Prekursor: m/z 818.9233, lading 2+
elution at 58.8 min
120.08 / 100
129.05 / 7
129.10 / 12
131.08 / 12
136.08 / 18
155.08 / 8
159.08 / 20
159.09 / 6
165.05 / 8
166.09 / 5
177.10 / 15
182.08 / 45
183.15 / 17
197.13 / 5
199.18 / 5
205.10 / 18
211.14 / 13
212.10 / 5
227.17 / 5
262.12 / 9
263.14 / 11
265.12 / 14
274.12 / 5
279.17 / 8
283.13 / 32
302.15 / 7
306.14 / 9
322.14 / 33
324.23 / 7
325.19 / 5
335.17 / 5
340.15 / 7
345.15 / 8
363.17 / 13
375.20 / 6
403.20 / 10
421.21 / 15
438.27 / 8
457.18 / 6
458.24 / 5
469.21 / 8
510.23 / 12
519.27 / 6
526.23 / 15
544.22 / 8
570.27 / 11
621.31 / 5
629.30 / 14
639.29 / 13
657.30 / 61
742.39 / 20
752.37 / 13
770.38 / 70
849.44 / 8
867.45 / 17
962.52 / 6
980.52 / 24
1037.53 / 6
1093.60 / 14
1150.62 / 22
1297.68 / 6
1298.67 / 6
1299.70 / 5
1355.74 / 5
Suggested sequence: LSDGHFIPILGFGTY (prob. 99%)
Calculated mass: 1635.8297 Da
Intensity explained: 77%
Cleavages seen: 9 of 14
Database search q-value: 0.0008
Observed mass: 1635.832 Da
Termini: one end was not made by the enzyme
Residues whose order the peaks leave open: L1-H5, P8-I9
Labelled peaks: 120.08 is imm F; 770.38 is b(7); 657.30 is b(6); 182.08 is y(1); 322.14 is y(3)-H2O; 283.13 is y(2); 980.52 is b(9); 1150.62 is b(11); 159.08 is int(GT); 742.39 is a(7); 136.08 is imm Y; 205.10 is int(GF); 183.15 is int(IP-CO); 526.23 is y(5)-H2O; 177.10 is int(GF-CO); 1093.60 is b(10); 265.12 is y(2)-H2O; 629.30 is a(6); 211.14 is int(IP); 363.17 is int(GFGT); 752.37 is b(7)-H2O; 639.29 is b(6)-H2O; 131.08 is int(GT-CO); 510.23 is b(5); 306.14 is int(FGT); 262.12 is int(GFG); 849.44 is y(8)-H2O; 469.21 is y(4)-H2O; 340.15 is y(3); 324.23 is int(IPI); 962.52 is b(9)-H2O; 1297.68 is b(12); 375.20 is int(LGFG); 457.18 is int(DGHF); 227.17 is int(IL); 199.18 is int(IL-CO)

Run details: Experimental condition: material: liver. Proteolytic enzyme: trypsin. Fragmentation type: HCD.